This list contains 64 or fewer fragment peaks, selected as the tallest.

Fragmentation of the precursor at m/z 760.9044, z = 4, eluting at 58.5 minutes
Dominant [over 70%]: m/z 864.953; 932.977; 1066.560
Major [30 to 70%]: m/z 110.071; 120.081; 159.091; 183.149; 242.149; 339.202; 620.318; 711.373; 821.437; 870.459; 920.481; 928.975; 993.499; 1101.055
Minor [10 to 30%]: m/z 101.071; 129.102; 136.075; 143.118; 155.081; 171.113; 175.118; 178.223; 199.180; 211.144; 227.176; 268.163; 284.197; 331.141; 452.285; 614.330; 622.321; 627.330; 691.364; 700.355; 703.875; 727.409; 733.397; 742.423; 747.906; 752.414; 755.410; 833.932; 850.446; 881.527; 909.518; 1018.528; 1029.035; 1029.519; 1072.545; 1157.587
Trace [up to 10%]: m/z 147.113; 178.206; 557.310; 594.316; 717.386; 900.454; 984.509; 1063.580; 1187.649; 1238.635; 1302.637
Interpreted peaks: 147.113: y1 +K; 620.318: y4 +WTW; 733.397: y5 +I; 870.459: y6 +H; 1187.649: y9 +AFV; 594.316: y9^2+; 833.932: y13^2+; 932.977: y15^2+ +PT; 622.321: y15^3+; 1066.560: y18^2+ +PGI; 711.373: y18^3+; 1238.635: y21^2+ +TGW; 211.144: b2 +PI; 339.202: b3 +Q; 452.285: b4 +I; 909.518: b8; 1063.580: b10 +PG; 129.102: y1-18; 747.906: b14-17^2+; 183.149: a2; 881.527: a8; 143.118: internal-GI-28; 155.081: internal-PG; 171.113: internal-GI; 199.180: internal-IL-28; 227.176: internal-IL; 242.149: internal-IQ; 268.163: internal-PGI; 101.071: imm Q; 110.071: imm H; 120.081: imm F; 159.091: imm W
Shortlist:
#1 PIQILTGWPGIPTHNIDAFVHIWTWK, 0.90
Modified residues: none
Calculated monoisotopic mass: 3039.6123 Da
Precursor error: -7.8 ppm
Explained intensity: 58%
Cleavages seen: 13 of 25
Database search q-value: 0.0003
Specificity: one end was not made by the enzyme
Stretches of unproven order: P1-I2, T6-W8, P9-G10, P12-T13, H14-D17, A18-V20, W23-W25

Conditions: The sample: run type: standard; material: synthetic tryptic peptide pool. Precursors were fragmented using HCD; instrument: Orbitrap Fusion ETD. The peptides are synthetic standards.